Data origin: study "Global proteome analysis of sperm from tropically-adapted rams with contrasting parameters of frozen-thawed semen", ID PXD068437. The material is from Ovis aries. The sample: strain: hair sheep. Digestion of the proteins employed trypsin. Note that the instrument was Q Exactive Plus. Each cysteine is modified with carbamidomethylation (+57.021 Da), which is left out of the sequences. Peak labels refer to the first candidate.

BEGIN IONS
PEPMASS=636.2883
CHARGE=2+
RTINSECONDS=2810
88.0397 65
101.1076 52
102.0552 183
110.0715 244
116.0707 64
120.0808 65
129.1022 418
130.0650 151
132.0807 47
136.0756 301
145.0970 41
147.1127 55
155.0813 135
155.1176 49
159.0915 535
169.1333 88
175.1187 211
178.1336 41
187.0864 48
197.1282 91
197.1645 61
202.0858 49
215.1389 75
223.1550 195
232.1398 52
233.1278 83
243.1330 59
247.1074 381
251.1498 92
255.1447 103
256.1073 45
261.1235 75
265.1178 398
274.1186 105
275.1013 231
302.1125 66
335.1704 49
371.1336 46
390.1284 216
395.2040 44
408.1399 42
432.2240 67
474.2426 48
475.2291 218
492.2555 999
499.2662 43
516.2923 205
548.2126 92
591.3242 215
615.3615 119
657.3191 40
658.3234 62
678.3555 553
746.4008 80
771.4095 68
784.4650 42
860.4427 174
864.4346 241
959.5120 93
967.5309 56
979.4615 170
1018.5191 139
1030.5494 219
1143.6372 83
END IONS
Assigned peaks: 492.2555 -> y4; 678.3555 -> y6; 159.0915 -> immonium W; 265.1178 -> a2; 136.0756 -> immonium Y; 864.4346 -> y7; 275.1013 -> b2-H2O; 475.2291 -> y4-NH3; 390.1284 -> b3-H2O; 591.3242 -> y5; 175.1187 -> y1; 102.0552 -> a1; 979.4615 -> y8; 274.1186 -> int. WS; 197.1282 -> int. VP; 169.1333 -> int. VP-CO; 233.1278 -> int. PY-CO; 261.1235 -> int. PY; 302.1125 -> int. DW; 88.0397 -> immonium D; 232.1398 -> y2; 474.2426 -> y4-H2O; 256.1073 -> int. WS-H2O; 395.2040 -> y3; 408.1399 -> b3
Call: EYDWSVPYGR, probability 99%
Elemental formula: C59H78N14O18; Mass error: +0.2 ppm; Share of listed intensity explained: 56%; Bond coverage: 8 of 9; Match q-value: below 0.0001; Stretches of unproven order: E1-Y2
Probably co-isolated: KLAVNMVPFPR/2 at m/z 636.37, with 516.2923 -> y4; 615.3615 -> y5; 746.4008 -> y6; 860.4427 -> y7; 959.5120 -> y8; 1030.5494 -> y9; 1143.6372 -> y10